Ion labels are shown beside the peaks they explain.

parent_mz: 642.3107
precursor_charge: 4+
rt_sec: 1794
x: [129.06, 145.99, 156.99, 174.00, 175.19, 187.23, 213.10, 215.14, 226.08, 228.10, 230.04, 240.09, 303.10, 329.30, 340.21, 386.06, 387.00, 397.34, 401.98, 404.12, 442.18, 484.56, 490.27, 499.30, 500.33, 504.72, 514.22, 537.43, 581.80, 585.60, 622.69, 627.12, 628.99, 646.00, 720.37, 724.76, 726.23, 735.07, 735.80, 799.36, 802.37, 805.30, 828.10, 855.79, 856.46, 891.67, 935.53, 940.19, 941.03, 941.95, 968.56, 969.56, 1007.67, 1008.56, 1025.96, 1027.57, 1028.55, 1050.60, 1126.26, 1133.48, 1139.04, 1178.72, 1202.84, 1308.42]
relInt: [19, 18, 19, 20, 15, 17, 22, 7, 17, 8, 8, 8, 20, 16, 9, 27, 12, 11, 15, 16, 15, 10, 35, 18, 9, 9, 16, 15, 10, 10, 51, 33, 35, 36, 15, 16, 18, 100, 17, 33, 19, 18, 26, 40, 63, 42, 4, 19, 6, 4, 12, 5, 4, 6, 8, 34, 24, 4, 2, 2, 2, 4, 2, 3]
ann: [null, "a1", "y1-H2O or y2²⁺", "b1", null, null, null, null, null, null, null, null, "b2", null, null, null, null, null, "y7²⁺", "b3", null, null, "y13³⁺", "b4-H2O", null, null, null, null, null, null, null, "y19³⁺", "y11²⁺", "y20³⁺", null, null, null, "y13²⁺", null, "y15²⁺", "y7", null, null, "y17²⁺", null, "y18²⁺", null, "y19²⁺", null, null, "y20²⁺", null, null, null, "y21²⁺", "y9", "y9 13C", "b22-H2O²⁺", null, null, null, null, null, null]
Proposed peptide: (+42.01)-METLNGPAGGGAPDTKPQPAGQHHR (99%)
PTMs: acetylation on the N-terminus | Chemical formula: C107H168N36O36S | Error: -0.2 ppm | Share of listed intensity explained: 52% | Bonds covered: 13 of 24 | Species: Mus musculus | Observed mass: 2565.214 Da

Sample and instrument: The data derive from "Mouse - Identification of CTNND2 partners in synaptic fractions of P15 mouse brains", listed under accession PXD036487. Organism of origin: Mus musculus. The study seeks binding partners of the synaptic protein CTNND2 (delta-catenin) in developing synapses. Synaptic membrane fractions from postnatal day 15 mouse brains were immunoprecipitated with an anti-CTNND2 antibody or control rabbit IgG, and the bound proteins were identified by LC-MS/MS. Brain subcellular fractionation gave CHAPS-solubilised synaptic membranes; co-IP used anti-CTNND2 or IgG cross-linked to protein G magnetic beads; on-bead trypsin/LysC digestion; C18 StageTip desalting; LC-MS/MS on an Orbitrap Fusion. Recorded for this sample: strain: Swiss; material: brain synaptic membrane fraction; time: postnatal day 15. Proteolysis was carried out with trypsin. Spectra from Orbitrap Fusion, fragmentation method HCD. MS2 resolution: low (0.5 m/z tolerance).